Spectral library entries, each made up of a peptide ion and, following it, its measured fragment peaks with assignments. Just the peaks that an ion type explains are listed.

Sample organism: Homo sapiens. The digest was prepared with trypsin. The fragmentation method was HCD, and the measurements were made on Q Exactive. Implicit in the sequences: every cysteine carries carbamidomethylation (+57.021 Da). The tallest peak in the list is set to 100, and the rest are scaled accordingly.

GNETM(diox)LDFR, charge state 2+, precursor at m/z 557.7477
{84.045, 10%} <imm. E-H2O>,{86.098, 43%} <imm. L/I>,{87.057, 3%} <imm. N>
{88.040, 2%} <imm. D>,{102.056, 12%} <imm. E>,{112.088, 3%} <imm. R-NH3>
{120.082, 20%} <imm. F>,{144.078, 2%} <a2>,{155.046, 26%} <b2-NH3>
{158.093, 9%} <y1-NH3>,{172.072, 38%} <b2>,{175.120, 31%} <y1>
{235.110, 9%} <internal DF-CO>,{263.104, 5%} <internal DF>,{265.086, 6%} <internal TM(diox)>
{284.089, 14%} <b3-NH3>,{301.115, 2%} <b3>,{322.189, 100%} <y2>
{385.137, 2%} <b4-NH3>,{437.216, 23%} <y3>,{550.299, 17%} <y4>
{713.331, 24%} <y5>,{814.381, 27%} <y6>,{943.423, 8%} <y7>
Match confidence: 90%

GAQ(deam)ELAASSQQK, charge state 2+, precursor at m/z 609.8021
{86.097, 28%} <imm. L/I>,{101.072, 73%} <a2>,{102.056, 59%} <imm. E>
{129.066, 100%} <b2>,{129.103, 18%} <y1-H2O>,{130.087, 9%} <y1-NH3>
{147.113, 13%} <y1>,{159.077, 9%} <internal AS>,{185.129, 7%} <internal LA>
{201.088, 15%} <internal AQ(deam)>,{215.140, 8%} <internal EL-CO>,{216.098, 10%} <internal SQ>
{230.114, 10%} <a3>,{231.098, 11%} <internal Q(deam)E-CO>,{240.098, 9%} <b3-H2O>
{241.082, 32%} <b3-NH3>,{243.134, 6%} <internal EL>,{257.126, 13%} <internal QQ>
{257.160, 18%} <y2-H2O>,{258.109, 43%} <b3>,{258.145, 28%} <y2-NH3>
{259.092, 55%} <internal Q(deam)E>,{275.171, 20%} <y2>,{330.130, 8%} <internal AQ(deam)E>
{344.157, 6%} <internal SQQ>,{354.166, 23%} <internal Q(deam)EL-H2O>,{359.156, 7%} <a4>
{369.140, 6%} <b4-H2O>,{372.177, 9%} <internal Q(deam)EL>,{385.218, 9%} <y3-H2O>
{386.204, 16%} <y3-NH3>,{387.151, 22%} <b4>,{403.231, 9%} <y3>
{482.229, 7%} <b5-H2O>,{490.263, 24%} <y4>,{560.273, 7%} <y5-NH3>
{577.294, 43%} <y5>,{630.321, 6%} <y6-H2O>,{648.331, 66%} <y6>
{702.343, 9%} <y7-NH3>,{719.369, 91%} <y7>,{832.456, 24%} <y8>
{961.502, 11%} <y9>
Match confidence: 95%